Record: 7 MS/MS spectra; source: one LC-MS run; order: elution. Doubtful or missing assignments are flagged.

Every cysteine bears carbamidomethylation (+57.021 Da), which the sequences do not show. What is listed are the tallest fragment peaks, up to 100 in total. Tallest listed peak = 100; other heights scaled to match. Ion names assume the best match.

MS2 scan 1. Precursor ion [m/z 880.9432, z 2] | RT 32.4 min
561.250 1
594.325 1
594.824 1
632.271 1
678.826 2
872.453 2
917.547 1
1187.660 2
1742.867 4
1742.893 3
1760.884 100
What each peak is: [(1187.66, "y11"), (594.33, "y11(2+)"), (1760.88, "precursor"), (594.82, "y11(2+) 13C")]
First choice: ETVEDGVDRAPNAFLK
Certainty: 60%

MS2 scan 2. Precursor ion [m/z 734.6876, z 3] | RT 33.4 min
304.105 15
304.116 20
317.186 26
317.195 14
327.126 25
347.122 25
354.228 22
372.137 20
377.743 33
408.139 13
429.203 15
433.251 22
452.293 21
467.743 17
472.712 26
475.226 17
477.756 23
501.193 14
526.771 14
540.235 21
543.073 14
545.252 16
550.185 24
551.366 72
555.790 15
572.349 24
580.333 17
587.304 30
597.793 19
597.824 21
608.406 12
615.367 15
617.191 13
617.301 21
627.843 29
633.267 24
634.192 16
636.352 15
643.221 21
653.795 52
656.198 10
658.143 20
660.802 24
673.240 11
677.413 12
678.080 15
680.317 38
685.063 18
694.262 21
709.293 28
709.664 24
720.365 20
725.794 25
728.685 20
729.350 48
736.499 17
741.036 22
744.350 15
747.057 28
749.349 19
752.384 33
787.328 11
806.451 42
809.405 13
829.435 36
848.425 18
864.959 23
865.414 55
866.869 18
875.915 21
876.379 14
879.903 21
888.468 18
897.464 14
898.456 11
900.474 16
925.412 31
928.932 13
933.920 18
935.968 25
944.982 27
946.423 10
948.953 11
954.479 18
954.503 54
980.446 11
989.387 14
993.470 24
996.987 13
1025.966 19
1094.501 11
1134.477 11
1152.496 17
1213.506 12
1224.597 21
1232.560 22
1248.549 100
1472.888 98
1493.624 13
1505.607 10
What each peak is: [(317.20, "y3"), (636.35, "y6"), (865.41, "y9"), (1094.50, "y11"), (1248.55, "y13"), (925.41, "y18(2+)"), (452.29, "b4"), (551.37, "b5"), (897.46, "b7"), (954.50, "b8"), (477.76, "b8(2+)"), (1134.48, "y12-NH3"), (866.87, "y17-H2O(2+)"), (660.80, "b12-NH3(2+)"), (728.69, "precursor-H2O(3+)"), (501.19, "WCGP internal"), (545.25, "VVWC internal")]
First choice: RPVVVWCGPGDNGGDGYVAAR
Certainty: 90%
Modifications: only the fixed ones; Cleavages seen: 9 of 20; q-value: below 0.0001; Protein match: Bifunctional NAD(P)H-hydrate repair enzyme (nnrE, A0A0H3C9N6)

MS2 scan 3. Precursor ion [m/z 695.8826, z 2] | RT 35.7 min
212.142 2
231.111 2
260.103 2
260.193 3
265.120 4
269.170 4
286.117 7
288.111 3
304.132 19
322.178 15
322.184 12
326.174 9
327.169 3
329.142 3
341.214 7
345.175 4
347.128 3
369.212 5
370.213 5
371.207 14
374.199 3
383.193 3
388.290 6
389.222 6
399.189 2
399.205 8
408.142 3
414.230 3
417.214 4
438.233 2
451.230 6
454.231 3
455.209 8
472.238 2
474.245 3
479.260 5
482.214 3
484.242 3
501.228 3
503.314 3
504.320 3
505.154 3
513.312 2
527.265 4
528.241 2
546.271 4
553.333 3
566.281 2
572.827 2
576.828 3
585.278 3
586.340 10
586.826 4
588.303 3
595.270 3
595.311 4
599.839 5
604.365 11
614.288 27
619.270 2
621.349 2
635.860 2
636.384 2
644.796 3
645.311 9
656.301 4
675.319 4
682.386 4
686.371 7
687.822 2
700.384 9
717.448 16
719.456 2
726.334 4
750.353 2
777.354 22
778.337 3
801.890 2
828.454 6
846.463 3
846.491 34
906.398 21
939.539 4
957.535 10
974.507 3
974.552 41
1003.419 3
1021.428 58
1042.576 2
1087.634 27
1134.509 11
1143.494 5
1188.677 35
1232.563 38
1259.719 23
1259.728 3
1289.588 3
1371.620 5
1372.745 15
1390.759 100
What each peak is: [(260.19, "y2"), (388.29, "y3"), (503.31, "y4"), (604.37, "y5"), (717.45, "y6"), (846.49, "y7"), (974.55, "y8"), (1087.63, "y9"), (1188.68, "y10"), (1259.72, "y11"), (304.13, "b3"), (417.21, "b4"), (566.28, "b10(2+)"), (479.26, "y8-NH3(2+)"), (621.35, "y11-H2O(2+)"), (286.12, "b3-H2O"), (399.21, "b4-H2O"), (527.27, "b5-H2O"), (528.24, "b5-NH3"), (656.30, "b6-H2O"), (389.22, "a4"), (1390.76, "precursor"), (345.18, "TDK internal"), (414.23, "ATIQ internal"), (472.24, "TIQE internal")]
First choice: MATIQELTDKIK
Certainty: 99%
Modifications: none; Cleavages seen: 10 of 11; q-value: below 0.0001; Protein match: Nonspecific lipid-transfer protein (CCNA_02337, A0A0H3CBU0)

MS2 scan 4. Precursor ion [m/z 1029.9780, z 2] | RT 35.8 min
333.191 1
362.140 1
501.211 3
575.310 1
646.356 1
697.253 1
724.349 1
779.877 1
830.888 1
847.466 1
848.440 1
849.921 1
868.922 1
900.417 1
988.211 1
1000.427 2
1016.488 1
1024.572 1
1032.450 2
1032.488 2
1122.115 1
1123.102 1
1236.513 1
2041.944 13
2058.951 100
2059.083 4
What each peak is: [(333.19, "y3"), (575.31, "y5"), (646.36, "y6"), (848.44, "y8"), (779.88, "y15(2+)"), (501.21, "b4"), (724.35, "b7-H2O"), (2058.95, "precursor")]
First choice: EFSHLGASMNHMAAELSAR
Certainty: 90%
Modifications: none; Cleavages seen: 5 of 18; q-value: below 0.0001; Protein match: histidine kinase (CCNA_01352, A0A0H3C728)

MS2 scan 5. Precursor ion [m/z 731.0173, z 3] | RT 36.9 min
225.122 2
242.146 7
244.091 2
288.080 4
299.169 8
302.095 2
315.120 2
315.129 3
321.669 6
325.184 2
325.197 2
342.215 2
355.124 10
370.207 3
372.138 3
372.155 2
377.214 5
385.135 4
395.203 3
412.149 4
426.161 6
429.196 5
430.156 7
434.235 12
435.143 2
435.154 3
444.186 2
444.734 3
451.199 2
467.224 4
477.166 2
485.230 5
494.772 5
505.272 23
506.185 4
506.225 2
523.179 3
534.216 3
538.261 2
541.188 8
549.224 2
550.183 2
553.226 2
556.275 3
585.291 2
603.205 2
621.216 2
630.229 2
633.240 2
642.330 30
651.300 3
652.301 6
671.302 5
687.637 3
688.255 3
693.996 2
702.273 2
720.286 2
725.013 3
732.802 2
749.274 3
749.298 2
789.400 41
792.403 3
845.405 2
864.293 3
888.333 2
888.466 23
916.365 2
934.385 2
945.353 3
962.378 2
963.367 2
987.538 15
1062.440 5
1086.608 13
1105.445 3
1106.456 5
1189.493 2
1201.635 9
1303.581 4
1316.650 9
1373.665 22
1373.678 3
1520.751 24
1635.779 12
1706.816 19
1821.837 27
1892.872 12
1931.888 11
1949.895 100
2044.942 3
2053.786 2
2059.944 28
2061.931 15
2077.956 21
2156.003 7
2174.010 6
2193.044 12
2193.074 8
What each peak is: [(377.21, "y3"), (434.24, "y4"), (505.27, "y5"), (642.33, "y6"), (321.67, "y6(2+)"), (789.40, "y7"), (395.20, "y7(2+)"), (888.47, "y8"), (444.73, "y8(2+)"), (987.54, "y9"), (1086.61, "y10"), (1201.64, "y11"), (1316.65, "y12"), (1373.68, "y13"), (1520.75, "y14"), (1635.78, "y15"), (1706.82, "y16"), (1821.84, "y17"), (1892.87, "y18"), (1949.90, "y19"), (2077.96, "y20"), (242.15, "b2"), (299.17, "b3"), (370.21, "b4"), (485.23, "b5"), (556.28, "b6"), (671.30, "b7"), (1105.45, "b11"), (1303.58, "b13"), (845.41, "y16-NH3(2+)"), (1931.89, "y19-H2O"), (2059.94, "y20-H2O"), (225.12, "b2-NH3"), (467.22, "b5-H2O"), (538.26, "b6-H2O"), (342.22, "a4"), (725.01, "precursor-H2O(3+)"), (244.09, "GAD internal"), (288.08, "GDD internal"), (302.10, "DAD internal"), (315.13, "GADA internal"), (429.20, "DDVV internal")]
First choice: IQGADADFGDDVVVFHAGTTR
Certainty: 99%
Modifications: none; Cleavages seen: 18 of 20; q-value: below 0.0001; Protein match: Phosphoribosylamine--glycine ligase (purD, Q9ABD2)

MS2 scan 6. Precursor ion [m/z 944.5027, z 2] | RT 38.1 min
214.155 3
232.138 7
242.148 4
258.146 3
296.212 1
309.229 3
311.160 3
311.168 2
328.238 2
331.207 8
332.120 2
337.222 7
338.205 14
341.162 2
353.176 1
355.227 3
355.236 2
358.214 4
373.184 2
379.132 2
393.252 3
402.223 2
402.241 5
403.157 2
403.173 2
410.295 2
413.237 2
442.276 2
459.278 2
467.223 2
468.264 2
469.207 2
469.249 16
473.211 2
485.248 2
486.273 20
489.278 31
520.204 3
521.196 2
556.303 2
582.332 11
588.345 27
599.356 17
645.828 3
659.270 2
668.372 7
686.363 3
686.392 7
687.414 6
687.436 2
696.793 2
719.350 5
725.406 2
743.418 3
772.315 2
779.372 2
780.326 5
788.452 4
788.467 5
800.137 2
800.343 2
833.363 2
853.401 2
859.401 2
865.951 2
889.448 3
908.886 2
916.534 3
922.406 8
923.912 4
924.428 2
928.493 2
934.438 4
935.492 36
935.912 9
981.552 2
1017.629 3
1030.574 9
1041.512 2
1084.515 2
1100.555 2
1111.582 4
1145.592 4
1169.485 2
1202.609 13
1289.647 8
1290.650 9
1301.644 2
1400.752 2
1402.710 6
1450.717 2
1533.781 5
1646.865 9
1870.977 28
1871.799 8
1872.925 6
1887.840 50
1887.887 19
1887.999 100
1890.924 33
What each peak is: [(232.14, "y2"), (331.21, "y3"), (402.24, "y4"), (489.28, "y5"), (588.35, "y6"), (687.41, "y7"), (788.47, "y8"), (916.53, "y9"), (1030.57, "y10"), (1145.59, "y11"), (1202.61, "y12"), (1289.65, "y13"), (1402.71, "y14"), (1533.78, "y15"), (1646.87, "y16"), (242.15, "b2"), (355.24, "b3"), (486.27, "b4"), (599.36, "b5"), (686.39, "b6"), (743.42, "b7"), (1100.56, "b10"), (337.22, "b3-H2O"), (338.21, "b3-NH3"), (468.26, "b4-H2O"), (469.25, "b4-NH3"), (582.33, "b5-NH3"), (668.37, "b6-H2O"), (725.41, "b7-H2O"), (214.16, "a2"), (935.49, "precursor-H2O(2+)"), (1888.00, "precursor"), (258.15, "LSG internal"), (358.21, "IIM internal"), (1290.65, "y13 13C")]
First choice: QIIMLSGDNQTVVSAVGR
Certainty: 99%
Modifications: none; Cleavages seen: 15 of 17; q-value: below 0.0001; Protein match: P-type Zn(2+) transporter (CCNA_02811, A0A0H3CA19)

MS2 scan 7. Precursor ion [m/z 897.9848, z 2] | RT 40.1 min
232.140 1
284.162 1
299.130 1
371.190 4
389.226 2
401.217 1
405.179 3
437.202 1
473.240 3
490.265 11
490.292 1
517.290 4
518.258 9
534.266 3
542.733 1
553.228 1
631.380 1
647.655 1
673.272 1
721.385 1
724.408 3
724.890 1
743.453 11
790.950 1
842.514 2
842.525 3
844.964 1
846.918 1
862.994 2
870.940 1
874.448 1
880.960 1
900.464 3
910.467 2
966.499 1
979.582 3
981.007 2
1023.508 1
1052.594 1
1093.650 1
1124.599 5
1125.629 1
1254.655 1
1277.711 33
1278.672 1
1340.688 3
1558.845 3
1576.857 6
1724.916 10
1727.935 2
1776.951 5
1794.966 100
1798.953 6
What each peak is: [(517.29, "y4"), (743.45, "y6"), (842.53, "y7"), (979.58, "y8"), (490.29, "y8(2+)"), (1277.71, "y11"), (724.41, "y13(2+)"), (1576.86, "y14"), (405.18, "b4"), (518.26, "b5"), (1278.67, "b12"), (1558.85, "y14-H2O"), (490.27, "a5"), (1794.97, "precursor"), (371.19, "AEGL internal")]
First choice: FAEGLPSNHVLLWGVR
Certainty: 99%
Modifications: none; Cleavages seen: 8 of 15; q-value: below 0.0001; Protein match: ATP-dependent protease subunit (CCNA_02072, A0A0H3C846)

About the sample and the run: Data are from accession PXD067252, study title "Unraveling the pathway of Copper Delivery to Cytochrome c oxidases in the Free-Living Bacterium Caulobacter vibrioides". The sample is from Caulobacter vibrioides NA1000. The sample: strain: NA1000; material: whole cells. The protein sample was treated with trypsin for digestion. Note that the instrument was timsTOF Pro.